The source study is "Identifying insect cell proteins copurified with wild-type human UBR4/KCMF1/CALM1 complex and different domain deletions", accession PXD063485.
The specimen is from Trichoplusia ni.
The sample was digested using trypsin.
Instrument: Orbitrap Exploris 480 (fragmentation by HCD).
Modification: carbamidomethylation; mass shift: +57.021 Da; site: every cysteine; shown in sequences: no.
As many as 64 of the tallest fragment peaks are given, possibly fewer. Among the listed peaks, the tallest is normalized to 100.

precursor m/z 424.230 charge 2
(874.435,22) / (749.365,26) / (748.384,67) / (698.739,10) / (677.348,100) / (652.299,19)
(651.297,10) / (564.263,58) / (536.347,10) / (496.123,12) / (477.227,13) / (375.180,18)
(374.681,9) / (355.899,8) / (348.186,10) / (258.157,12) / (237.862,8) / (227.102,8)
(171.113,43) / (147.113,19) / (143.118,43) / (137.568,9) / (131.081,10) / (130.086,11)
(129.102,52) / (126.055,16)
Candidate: VALSENSK
Chance of being right: 99%
Next best: none in contention
Theoretical neutral mass: 846.4447 Da
Intensity explained: 67%
Cleavages seen: 6 of 7
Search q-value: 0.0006
Protein's organism: Trichoplusia ni
Neutral mass: 846.445 Da
Order not shown by the fragments: N6-S7
What each peak is:
677.348: y6
748.384: y7
564.263: y5
129.102: y1-H2O
143.118: a2
171.113: b2
147.113: y1
477.227: y4
130.086: y1-NH3
348.186: y3